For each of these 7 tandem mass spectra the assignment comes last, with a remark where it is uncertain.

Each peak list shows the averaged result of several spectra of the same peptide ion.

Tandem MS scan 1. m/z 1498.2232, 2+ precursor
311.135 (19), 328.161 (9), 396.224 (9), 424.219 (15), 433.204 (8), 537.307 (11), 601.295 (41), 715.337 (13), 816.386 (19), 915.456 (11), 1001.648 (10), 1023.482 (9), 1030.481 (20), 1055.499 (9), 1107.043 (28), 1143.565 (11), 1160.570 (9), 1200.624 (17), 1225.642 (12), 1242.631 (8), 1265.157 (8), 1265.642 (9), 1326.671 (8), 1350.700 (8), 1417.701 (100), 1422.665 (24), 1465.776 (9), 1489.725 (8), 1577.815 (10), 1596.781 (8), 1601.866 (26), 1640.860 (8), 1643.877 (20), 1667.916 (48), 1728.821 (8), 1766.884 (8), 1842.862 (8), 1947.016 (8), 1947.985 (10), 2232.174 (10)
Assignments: 433.204 -> y4, 601.295 -> y6 +PA, 715.337 -> y7 +N, 816.386 -> y8 +T, 915.456 -> y9 +V, 1030.481 -> y10 +D, 1143.565 -> y11 +I, 1242.631 -> y12 +V, 1842.862 -> y18, 328.161 -> b3 +QQA, 311.135 -> b3-NH3, 424.219 -> b4-NH3, 537.307 -> b5-NH3, 1023.482 -> b9-NH3
Possible peptides: {"QQALINGEWLDANNGEVIDVTNPANGDK": "90%"}
Cleavages seen: 10 of 27

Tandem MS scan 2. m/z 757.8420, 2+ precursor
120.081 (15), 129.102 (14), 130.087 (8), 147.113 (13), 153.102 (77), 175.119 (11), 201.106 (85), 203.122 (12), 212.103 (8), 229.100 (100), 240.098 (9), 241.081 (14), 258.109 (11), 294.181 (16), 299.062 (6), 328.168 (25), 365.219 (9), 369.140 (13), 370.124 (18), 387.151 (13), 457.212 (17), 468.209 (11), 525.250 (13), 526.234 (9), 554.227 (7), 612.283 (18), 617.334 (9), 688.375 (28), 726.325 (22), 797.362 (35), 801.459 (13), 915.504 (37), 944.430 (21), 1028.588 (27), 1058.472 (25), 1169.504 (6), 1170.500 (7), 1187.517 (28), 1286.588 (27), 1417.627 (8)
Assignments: 147.113 -> y1 +K, 294.181 -> y2 +F, 365.219 -> y3 +A, 525.250 -> y4 +C[+57.0215], 612.283 -> y5 +S, 726.325 -> y6 +N, 797.362 -> y7 +A, 944.430 -> y8 +F, 1058.472 -> y9 +N, 1187.517 -> y10 +E, 1286.588 -> y11 +V, 1417.627 -> y12 +M, 229.100 -> b2 +PM, 328.168 -> b3 +V, 457.212 -> b4 +E, 129.102 -> y1-H2O, 130.087 -> y1-NH3, 1169.504 -> y10-H2O, 1170.500 -> y10-NH3, 554.227 -> b5-NH3, 201.106 -> a2, 120.081 -> Imm-F
Possible peptides: {"PMVENFANSC[+57.0215]AFK": "99%"}
Cleavages seen: 12 of 12

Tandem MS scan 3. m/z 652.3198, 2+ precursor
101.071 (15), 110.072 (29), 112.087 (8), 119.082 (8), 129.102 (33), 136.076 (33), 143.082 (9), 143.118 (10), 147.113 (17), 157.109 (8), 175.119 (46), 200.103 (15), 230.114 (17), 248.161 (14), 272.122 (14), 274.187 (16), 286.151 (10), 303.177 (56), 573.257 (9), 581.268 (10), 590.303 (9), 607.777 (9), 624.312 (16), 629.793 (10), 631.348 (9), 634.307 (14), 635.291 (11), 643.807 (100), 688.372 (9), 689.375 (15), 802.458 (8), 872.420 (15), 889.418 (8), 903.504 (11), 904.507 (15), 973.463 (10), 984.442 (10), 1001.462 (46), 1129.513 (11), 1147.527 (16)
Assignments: 175.119 -> y1 +R, 303.177 -> y2 +Q, 1147.527 -> y8, 573.257 -> b4, 872.420 -> b6 +WL, 1001.462 -> b7 +E, 1129.513 -> b8 +Q, 157.109 -> y1-H2O, 286.151 -> y2-NH3, 984.442 -> b7-NH3, 973.463 -> a7, 643.807 -> prec-NH3^2+, 101.071 -> Imm-Q, 112.087 -> Imm-R-NH3
Possible peptides: {"RC[+57.0215]QQWLEQR": "99%"}
Cleavages seen: 5 of 8
Source protein: dTDP-4-amino-4,6-dideoxygalactose transaminase (wecE, P27833)
Protein's organism: Escherichia coli

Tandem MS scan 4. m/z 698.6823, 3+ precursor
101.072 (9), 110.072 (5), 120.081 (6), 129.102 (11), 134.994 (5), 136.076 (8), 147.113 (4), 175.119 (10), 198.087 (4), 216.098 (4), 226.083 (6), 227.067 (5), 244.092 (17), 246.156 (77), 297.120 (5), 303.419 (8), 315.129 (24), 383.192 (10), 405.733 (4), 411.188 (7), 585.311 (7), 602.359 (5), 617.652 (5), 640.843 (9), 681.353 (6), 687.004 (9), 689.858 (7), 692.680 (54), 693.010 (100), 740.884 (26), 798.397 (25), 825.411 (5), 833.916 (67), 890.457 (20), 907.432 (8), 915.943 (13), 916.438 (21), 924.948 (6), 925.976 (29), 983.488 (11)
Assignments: 175.119 -> y1 +R, 246.156 -> y2 +A, 602.359 -> y5 +LKD, 405.733 -> y7^2+ +HA, 640.843 -> y11^2+, 740.884 -> y13^2+ +AE, 798.397 -> y14^2+ +D, 833.916 -> y15^2+ +A, 890.457 -> y16^2+ +I, 925.976 -> y17^2+ +A, 617.652 -> y17^3+, 983.488 -> y18^2+ +D, 244.092 -> b2 +QD, 315.129 -> b3 +A, 924.948 -> b17^2+, 226.083 -> b2-H2O, 227.067 -> b2-NH3, 297.120 -> b3-H2O, 411.188 -> b4-NH3, 915.943 -> b17-H2O^2+, 916.438 -> b17-NH3^2+, 101.072 -> a1, 216.098 -> a2, 692.680 -> prec-H2O^3+, 693.010 -> prec-NH3^3+, 110.072 -> Imm-H
Possible peptides: {"QDAIADAEQRGEHALKDAR": "99%"}
Cleavages seen: 11 of 18

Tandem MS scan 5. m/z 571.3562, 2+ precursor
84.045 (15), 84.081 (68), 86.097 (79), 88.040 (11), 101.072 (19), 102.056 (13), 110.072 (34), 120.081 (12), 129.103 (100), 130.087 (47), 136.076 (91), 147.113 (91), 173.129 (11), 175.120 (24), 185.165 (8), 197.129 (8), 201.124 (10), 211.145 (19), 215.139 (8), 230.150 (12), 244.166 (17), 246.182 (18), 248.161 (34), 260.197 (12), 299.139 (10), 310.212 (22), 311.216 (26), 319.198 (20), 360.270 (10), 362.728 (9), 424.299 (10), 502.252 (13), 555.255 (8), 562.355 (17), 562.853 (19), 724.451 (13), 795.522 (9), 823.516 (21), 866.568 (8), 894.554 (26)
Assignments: 147.113 -> y1 +K, 248.161 -> y2 +T, 319.198 -> y3 +A, 724.451 -> b7, 362.728 -> b7^2+, 823.516 -> b8 +V, 894.554 -> b9 +A, 129.103 -> y1-H2O, 130.087 -> y1-NH3, 230.150 -> y2-H2O, 101.072 -> a1, 795.522 -> a8, 866.568 -> a9, 562.355 -> prec-H2O^2+, 84.045 -> Imm-Q-NH3, 84.081 -> Imm-K-NH3, 86.097 -> Imm-L/I, 562.853 -> prec-H2O^2+ isotope
Possible peptides: {"QGLRVVAVATK": "90%"}
Cleavages seen: 4 of 10
Source protein: Magnesium-transporting ATPase, P-type 1 (mgtA, P0ABB8)
Protein's organism: Escherichia coli

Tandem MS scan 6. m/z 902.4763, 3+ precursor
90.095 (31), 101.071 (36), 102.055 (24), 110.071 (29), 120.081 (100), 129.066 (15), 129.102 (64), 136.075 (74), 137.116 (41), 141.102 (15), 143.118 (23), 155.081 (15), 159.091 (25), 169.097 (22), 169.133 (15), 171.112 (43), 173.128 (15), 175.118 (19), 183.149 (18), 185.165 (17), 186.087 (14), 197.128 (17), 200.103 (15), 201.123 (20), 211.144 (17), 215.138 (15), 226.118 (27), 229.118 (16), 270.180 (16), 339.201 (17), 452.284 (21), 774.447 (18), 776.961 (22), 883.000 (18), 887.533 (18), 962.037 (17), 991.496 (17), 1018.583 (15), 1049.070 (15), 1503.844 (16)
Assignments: 175.118 -> y1 +R, 774.447 -> y7, 887.533 -> y8 +L, 1503.844 -> y14, 226.118 -> b2 +PQ, 101.071 -> Imm-Q, 102.055 -> Imm-E, 120.081 -> Imm-F, 136.075 -> Imm-Y
Possible peptides: {"PQQNYLDELTPAFTSLLAIKEASR": "60%"}

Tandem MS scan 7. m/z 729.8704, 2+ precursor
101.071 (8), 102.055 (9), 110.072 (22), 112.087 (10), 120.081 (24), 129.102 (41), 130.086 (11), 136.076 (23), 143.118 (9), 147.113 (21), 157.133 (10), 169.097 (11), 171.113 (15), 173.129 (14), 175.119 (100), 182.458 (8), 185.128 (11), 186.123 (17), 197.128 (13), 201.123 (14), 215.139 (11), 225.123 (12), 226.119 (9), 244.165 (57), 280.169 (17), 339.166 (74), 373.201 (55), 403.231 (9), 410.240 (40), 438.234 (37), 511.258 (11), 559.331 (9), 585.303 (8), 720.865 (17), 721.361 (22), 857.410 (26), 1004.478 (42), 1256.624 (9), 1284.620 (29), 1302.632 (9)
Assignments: 175.119 -> y1 +R, 403.231 -> y3 +VE, 559.331 -> y4 +R, 373.201 -> y6^2+ +GE, 511.258 -> y8^2+ +FE, 225.123 -> b2 +Q[-17.0265]L, 339.166 -> b3 +N, 438.234 -> b4 +V, 585.303 -> b5 +F, 1284.620 -> b11, 857.410 -> y7-NH3, 1004.478 -> y8-NH3, 197.128 -> a2, 410.240 -> a4, 1256.624 -> a11, 720.865 -> prec-H2O^2+, 721.361 -> prec-NH3^2+, 102.055 -> Imm-E, 112.087 -> Imm-R-NH3, 120.081 -> Imm-F
Possible peptides: {"Q[-17.0265]LNVFEGERVER": "99%"}
Cleavages seen: 8 of 11
Source protein: DNA-directed RNA polymerase subunit beta' (rpoC, P0A8T7)
Protein's organism: Escherichia coli

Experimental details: The biological source of the sample is Escherichia coli. The technique used to fragment the peptides was HCD.